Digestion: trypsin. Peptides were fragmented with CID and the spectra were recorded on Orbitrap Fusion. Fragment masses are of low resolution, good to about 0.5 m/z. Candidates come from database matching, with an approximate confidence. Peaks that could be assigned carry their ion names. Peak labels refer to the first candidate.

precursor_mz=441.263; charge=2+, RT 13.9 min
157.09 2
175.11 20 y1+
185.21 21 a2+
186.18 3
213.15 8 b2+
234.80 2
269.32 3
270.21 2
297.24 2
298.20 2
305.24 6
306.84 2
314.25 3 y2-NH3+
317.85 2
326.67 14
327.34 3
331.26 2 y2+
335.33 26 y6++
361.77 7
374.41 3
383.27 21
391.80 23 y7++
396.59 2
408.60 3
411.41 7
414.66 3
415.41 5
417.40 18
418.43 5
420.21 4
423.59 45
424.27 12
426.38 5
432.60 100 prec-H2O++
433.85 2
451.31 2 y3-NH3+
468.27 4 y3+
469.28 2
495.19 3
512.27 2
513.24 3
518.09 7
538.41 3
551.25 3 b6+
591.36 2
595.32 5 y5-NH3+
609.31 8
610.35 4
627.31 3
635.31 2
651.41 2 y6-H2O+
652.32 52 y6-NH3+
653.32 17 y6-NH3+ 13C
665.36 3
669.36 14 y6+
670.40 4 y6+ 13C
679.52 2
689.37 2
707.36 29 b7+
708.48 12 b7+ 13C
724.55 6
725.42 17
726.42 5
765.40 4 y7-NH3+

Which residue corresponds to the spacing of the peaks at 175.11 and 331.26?
That is a gap of 156.15, so it matches arginine (R) (residue mass 156.10).

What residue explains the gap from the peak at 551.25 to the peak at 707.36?
The gap amounts to 156.11; the matching residue is arginine (R) at residue mass 156.10.

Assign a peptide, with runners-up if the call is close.
- VLGGSHRR, almost certain, 99%